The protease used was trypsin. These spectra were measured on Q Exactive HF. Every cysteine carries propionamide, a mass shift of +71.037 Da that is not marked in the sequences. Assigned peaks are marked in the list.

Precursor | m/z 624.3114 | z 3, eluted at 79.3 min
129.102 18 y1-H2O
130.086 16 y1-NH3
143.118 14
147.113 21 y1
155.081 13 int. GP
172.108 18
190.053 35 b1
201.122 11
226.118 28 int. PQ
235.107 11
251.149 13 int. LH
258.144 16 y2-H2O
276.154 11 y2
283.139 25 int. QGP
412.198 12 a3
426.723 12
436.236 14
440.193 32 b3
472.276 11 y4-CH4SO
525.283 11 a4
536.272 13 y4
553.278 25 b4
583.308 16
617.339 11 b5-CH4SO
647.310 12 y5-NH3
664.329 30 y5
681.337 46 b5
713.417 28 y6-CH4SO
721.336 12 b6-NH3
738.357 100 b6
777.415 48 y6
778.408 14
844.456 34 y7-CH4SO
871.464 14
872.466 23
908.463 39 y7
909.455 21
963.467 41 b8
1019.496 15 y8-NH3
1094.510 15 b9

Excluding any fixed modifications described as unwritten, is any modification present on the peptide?
Yes, specifically acetylation on the N-terminus, oxidation on M1 and oxidation on M12.

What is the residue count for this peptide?
Number of residues: 15.

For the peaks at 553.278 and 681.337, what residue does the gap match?
The interval measures 128.059 and matches glutamine (Q), residue mass 128.059.

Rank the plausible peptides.
(+42.01)-M(+15.99)LHLQGPQMLQM(+15.99)LEK
Posterior probability: 0.99
Other possibilities: n/a

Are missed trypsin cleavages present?
None were missed.

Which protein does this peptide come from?
Glycine N-acyltransferase-like protein (LOC518623, F1MXS3), residues 1 to 15; number of other genes with the same peptide: 1.

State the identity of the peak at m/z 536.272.
That peak, m/z 536.272, is y4: the last 4 residues (MLEK), charge 1+.

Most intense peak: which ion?
m/z 738.357 is identified as b6, representing the first 6 residues (MLHLQG), charge 1+.